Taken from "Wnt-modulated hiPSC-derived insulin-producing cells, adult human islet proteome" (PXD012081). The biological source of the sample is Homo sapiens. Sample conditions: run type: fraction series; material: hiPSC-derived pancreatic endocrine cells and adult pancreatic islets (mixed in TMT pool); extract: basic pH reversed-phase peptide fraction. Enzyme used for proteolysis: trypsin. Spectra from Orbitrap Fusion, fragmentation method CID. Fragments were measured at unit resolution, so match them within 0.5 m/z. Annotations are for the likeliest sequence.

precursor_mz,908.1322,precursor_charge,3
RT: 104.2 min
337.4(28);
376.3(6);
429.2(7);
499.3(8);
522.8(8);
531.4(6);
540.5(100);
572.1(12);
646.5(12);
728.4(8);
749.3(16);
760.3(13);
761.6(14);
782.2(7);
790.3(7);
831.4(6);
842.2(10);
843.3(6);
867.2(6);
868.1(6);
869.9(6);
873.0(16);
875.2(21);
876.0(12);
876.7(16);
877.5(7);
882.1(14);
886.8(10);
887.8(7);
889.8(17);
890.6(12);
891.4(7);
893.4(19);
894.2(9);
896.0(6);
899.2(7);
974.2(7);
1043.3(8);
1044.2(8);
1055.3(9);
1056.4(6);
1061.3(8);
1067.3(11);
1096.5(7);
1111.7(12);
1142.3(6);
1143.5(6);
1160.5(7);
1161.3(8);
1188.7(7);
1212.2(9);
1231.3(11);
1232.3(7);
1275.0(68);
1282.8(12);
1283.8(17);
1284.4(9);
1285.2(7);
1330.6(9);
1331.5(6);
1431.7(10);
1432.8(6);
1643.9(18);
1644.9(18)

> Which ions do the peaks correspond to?
540.5 -> y10++ | 646.5 -> y12++ | 831.4 -> y16++ | 1111.7 -> y22++ | 1161.3 -> y23++ | 875.2 -> b7+ | 974.2 -> b8+ | 1160.5 -> b10+ | 1231.3 -> b11+ | 1330.6 -> b12+ | 1431.7 -> b13+ | 1188.7 -> b22++ | 1275.0 -> b24++ | 1043.3 -> b9-H2O+ | 1142.3 -> b10-H2O+ | 842.2 -> y8-NH3+ or b16-H2O++ | 1232.3 -> b11+ isotope | 1331.5 -> b12+ isotope | 1432.8 -> b13+ isotope

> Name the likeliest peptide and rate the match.
1) [+229.1629]-ATVGSTEVSVAVTPDGYADAVRGDR (prob. 0.99)

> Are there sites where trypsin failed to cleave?
Yes, 1; the enzyme did not cut after R22.

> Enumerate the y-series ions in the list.
y10, y12, y16, y22 and y23.